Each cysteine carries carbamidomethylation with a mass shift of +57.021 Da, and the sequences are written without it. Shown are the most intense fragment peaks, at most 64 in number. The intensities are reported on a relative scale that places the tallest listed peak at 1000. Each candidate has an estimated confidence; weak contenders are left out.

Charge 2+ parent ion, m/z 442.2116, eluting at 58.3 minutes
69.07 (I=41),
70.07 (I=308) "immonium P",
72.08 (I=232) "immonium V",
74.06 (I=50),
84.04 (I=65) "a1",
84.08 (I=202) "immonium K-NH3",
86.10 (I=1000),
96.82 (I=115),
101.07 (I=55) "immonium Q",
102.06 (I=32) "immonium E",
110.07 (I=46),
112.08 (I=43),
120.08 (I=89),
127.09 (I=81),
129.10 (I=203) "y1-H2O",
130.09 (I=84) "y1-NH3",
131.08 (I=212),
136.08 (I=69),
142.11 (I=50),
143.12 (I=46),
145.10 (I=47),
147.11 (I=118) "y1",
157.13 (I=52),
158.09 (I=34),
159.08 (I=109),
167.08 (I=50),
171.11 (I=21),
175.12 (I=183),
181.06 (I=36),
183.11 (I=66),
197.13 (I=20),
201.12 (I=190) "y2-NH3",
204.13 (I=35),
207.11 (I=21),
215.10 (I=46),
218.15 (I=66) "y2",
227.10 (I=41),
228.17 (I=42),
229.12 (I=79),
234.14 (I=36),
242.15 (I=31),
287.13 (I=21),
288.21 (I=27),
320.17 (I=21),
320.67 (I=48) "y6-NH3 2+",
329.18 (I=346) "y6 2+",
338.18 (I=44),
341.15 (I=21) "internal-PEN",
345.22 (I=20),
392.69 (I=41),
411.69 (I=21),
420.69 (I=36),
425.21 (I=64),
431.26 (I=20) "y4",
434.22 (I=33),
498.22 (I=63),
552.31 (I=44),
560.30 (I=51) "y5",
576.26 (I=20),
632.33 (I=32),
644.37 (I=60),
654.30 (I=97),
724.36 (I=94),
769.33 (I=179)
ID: [Gln->pyro-Glu]-QDPENVAK 0.99
Modified residues: cyclisation to pyroglutamate on the N-terminus | Formula: C37H58N10O15 | Calculated monoisotopic mass: 882.4083 Da | Mass error: +0.4 ppm | Matched intensity: 36% | Bond coverage: 5 of 7 | Residues the ladder does not order: Q1-D2, N5-V6

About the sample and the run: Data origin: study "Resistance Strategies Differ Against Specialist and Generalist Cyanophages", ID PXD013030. Sample conditions: organism: Synechococcus; treatment: cyanophage infection. The proteins were cleaved with trypsin. Fragmentation by HCD; spectra measured on Q Exactive.